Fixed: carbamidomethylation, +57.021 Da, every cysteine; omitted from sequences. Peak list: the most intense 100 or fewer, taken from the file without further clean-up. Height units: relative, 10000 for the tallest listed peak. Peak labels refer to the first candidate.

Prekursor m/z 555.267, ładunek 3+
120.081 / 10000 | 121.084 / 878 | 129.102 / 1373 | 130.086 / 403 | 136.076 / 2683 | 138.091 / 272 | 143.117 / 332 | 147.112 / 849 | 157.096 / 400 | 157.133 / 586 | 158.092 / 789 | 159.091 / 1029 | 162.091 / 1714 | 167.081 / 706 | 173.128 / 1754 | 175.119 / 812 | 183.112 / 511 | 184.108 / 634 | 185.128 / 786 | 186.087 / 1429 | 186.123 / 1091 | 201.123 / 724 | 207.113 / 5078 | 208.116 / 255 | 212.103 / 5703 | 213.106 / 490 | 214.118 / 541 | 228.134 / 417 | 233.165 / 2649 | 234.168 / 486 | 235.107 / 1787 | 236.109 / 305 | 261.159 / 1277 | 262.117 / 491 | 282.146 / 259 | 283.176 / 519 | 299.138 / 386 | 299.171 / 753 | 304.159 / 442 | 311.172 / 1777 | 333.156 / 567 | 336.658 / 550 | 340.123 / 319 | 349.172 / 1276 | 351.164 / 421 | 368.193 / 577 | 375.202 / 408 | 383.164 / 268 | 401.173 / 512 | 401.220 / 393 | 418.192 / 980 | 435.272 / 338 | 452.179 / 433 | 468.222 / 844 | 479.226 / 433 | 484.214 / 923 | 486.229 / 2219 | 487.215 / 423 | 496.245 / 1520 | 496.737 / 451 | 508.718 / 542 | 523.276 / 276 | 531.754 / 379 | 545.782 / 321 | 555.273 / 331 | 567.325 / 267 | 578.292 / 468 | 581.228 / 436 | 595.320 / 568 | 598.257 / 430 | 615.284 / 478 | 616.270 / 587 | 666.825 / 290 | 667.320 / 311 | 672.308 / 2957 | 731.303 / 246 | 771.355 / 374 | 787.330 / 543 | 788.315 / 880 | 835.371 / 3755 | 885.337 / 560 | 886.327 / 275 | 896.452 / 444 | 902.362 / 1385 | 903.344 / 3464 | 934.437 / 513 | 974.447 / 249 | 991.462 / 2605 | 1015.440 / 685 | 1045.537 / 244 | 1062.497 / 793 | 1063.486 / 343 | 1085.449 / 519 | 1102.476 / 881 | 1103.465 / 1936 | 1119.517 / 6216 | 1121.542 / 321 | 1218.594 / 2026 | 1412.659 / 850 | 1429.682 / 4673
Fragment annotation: 147.112 is y1; 349.172 is y3; 486.229 is y4; 672.308 is y5; 336.658 is y5 2+; 835.371 is y6; 418.192 is y6 2+; 934.437 is y7; 991.462 is y8; 1062.497 is y9; 531.754 is y9 2+; 1119.517 is y10; 1218.594 is y11; 666.825 is y12 2+; 1429.682 is y13; 235.107 is b2; 129.102 is y1-H2O; 130.086 is y1-NH3; 468.222 is y4-H2O; 1412.659 is y13-NH3; 207.113 is a2; 157.096 is internal VG; 184.108 is internal PN-CO; 186.087 is internal GAG; 186.123 is internal NV-CO; 212.103 is internal PN; 214.118 is internal NV; 228.134 is internal VGA; 311.172 is internal PNV; 340.123 is internal HSD; 368.193 is internal PNVG; 120.081 is immonium F; 136.076 is immonium Y; 159.091 is immonium W; 121.084 is immonium F isotope; 208.116 is a2 isotope; 213.106 is internal PN isotope; 236.109 is b2 isotope; 667.320 is y12 2+ isotope
Top hit: FSPNVGAGVYWHSDK - secure, 99%
Order not shown by the fragments: F1-S2, S13-D14

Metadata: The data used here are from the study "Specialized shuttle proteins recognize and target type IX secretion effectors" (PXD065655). The sample was sourced from Flavobacterium johnsoniae. Experimental condition: strain: CJ1827 (streptomycin-resistant derivative of ATCC 17061); material: cell lysate; medium: Casitone Yeast Extract (CYE); extract: anti-GFP co-immunoprecipitation after DSSO cross-linking. Protease: trypsin. Which instrument? Q Exactive Plus. Processing: isotope clusters collapsed and converted to charge 1; other peaks left as measured.